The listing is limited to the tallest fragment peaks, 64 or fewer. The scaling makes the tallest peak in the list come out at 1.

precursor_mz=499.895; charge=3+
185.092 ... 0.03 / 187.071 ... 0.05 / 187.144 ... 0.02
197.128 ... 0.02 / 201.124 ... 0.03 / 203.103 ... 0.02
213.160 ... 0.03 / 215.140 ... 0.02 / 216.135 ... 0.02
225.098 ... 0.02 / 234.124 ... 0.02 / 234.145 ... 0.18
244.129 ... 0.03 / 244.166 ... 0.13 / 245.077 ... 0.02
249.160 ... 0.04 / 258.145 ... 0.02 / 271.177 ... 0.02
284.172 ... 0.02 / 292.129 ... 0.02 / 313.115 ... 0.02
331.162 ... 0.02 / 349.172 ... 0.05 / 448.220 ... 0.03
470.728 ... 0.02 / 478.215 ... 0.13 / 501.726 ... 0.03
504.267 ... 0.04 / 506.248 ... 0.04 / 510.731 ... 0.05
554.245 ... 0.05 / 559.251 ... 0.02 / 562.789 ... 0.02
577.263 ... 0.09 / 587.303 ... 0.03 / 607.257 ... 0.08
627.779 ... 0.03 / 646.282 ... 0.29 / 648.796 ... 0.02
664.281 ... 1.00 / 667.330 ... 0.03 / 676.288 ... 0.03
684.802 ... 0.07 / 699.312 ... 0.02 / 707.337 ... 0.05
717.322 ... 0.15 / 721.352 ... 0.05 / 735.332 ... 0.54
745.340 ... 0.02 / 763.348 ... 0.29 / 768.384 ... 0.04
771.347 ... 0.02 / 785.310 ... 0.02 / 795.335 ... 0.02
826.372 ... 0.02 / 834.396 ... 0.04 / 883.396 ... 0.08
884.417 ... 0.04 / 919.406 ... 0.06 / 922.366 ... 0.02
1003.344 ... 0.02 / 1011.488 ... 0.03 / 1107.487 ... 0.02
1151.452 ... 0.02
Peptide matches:
  KDGFESAVGEEDSK - very high, 99%
Mods: none | Share of listed intensity explained: 50% | Bonds covered: 10 of 13 | Protein: RNA-binding protein SRO9 (SRO9, P25567) | Position in protein: 143-156
Fragment matches:
234.145,y2
349.172,y3
478.215,y4
607.257,y5
763.348,y7
627.779,y12 2+
244.129,b2
448.220,b4
577.263,b5
735.332,b7
834.396,b8
510.731,b10 2+
676.288,b13 2+
331.162,y3-H2O
745.340,y7-H2O
559.251,b5-H2O
646.282,b6-H2O
717.322,b7-H2O
501.726,b10-H2O 2+
216.135,a2
707.337,a7
187.071,internal GE
245.077,internal ED
258.145,internal SAV

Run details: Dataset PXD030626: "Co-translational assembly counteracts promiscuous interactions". The sample was prepared from Saccharomyces cerevisiae. Experimental condition: material: affinity pull-down eluate. Digest: trypsin. The experiment used Orbitrap Fusion Lumos as its mass spectrometer. These are deconvoluted peaks, so an ion of higher charge, the precursor included, can appear at its 1+ m/z.